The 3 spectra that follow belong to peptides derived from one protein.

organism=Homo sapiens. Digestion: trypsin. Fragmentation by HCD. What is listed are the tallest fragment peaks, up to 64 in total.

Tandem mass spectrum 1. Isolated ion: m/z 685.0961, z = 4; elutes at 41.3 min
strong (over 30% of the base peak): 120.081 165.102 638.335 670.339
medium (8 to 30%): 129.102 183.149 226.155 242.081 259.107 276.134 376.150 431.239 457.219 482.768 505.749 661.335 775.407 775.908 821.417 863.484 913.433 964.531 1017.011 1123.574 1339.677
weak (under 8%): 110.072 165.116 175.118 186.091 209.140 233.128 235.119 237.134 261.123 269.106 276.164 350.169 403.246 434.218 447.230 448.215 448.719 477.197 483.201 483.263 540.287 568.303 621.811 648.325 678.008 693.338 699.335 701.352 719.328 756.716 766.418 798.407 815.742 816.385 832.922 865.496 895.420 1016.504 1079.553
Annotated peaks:
ion	m/z
y1	175.118
y2	276.164
y6	638.335
y7	766.418
y8	863.484
y9	964.531
y9(2+)	482.768
y10	1079.553
y10(2+)	540.287
y11(2+)	621.811
y12	1339.677
y12(2+)	670.339
y12(3+)	447.230
y14(2+)	775.407
y15(2+)	832.922
y18(2+)	1016.504
y18(3+)	678.008
y23(4+)	648.325
b2	276.134
b20(3+)	756.716
b22(3+)	821.417
y12-H2O(2+)	661.335
b2-NH3	259.107
internal-HV-CO	209.140
internal-PK	226.155
internal-PY-CO	233.128
internal-PH	235.119
internal-HV	237.134
internal-PY	261.123
internal-HM	269.106
internal-PYD	376.150
internal-PPHV	431.239
internal-PYDT	477.197
internal-HMVD	483.201
internal-PPHVHM	699.335
internal-PHVHMV	701.352
immonium H	110.072
immonium F	120.081
y14(2+) isotope	775.908
Interpretation: FQPPHVHMVDPIPYDTPKPAGHTR (high, 99%)

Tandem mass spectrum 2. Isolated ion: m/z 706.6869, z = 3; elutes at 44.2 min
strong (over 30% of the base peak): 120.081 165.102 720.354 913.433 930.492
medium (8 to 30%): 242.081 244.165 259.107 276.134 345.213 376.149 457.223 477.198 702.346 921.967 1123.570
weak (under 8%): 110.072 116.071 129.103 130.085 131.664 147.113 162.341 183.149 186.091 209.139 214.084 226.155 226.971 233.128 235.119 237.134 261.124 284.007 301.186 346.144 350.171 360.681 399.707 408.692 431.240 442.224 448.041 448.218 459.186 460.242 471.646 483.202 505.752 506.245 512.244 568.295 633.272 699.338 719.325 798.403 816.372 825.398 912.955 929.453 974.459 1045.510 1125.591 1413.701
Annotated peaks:
ion	m/z
y1	147.113
y2	244.165
y3	345.213
y4	460.242
y6	720.354
y6(2+)	360.681
y8	930.492
y9	1045.510
y16(2+)	921.967
b2	276.134
b8	974.459
y1-H2O	129.103
y1-NH3	130.085
y2-H2O	226.155
y4-H2O	442.224
y6-H2O	702.346
y16-H2O(2+)	912.955
b2-NH3	259.107
internal-HV-CO	209.139
internal-PY-CO	233.128
internal-PH	235.119
internal-HV	237.134
internal-PY	261.124
internal-MVD	346.144
internal-PYD	376.149
internal-PPHV	431.240
internal-PYDT	477.198
internal-HMVD	483.202
internal-PPHVH	568.295
internal-PPHVHM	699.338
immonium H	110.072
immonium F	120.081
Interpretation: FQPPHVHMVDPIPYDTPK (high, 99%)

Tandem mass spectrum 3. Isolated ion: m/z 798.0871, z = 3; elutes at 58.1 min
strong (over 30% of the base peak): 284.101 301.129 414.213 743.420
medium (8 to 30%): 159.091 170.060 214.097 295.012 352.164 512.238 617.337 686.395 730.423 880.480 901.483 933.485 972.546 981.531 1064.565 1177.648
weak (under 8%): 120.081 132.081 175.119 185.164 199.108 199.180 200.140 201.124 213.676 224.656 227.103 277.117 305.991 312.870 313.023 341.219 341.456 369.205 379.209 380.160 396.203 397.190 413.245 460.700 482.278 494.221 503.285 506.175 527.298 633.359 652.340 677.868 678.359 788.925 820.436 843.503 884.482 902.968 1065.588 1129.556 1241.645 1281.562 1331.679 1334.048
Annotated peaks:
ion	m/z
y1	175.119
y3	379.209
y6	686.395
y7	743.420
y8	880.480
y9	981.531
y11	1241.645
y12(2+)	677.868
y15(2+)	820.436
y17(2+)	933.485
b2	301.129
b3	414.213
b4	527.298
y10-CH4SO	1064.565
y11-CH4SO	1177.648
y17-CH4SO(2+)	901.483
b2-NH3	284.101
b3-H2O	396.203
b3-NH3	397.190
internal-PE-CO	199.108
internal-PE	227.103
internal-NLI	341.219
internal-PEGID	512.238
immonium F	120.081
immonium W	159.091
Interpretation: WNLIPEGIDILM[Oxidation]THGPPLGFR (high, 99%)

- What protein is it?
  Metallophosphoesterase MPPED2 (MPPED2, Q15777).

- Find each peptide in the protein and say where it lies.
  FQPPHVHMVDPIPYDTPK (36-53), FQPPHVHMVDPIPYDTPKPAGHTR (36-59), WNLIPEGIDILMTHGPPLGFR (200-220).

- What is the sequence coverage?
  Coverage = 45/294 residues = 15%.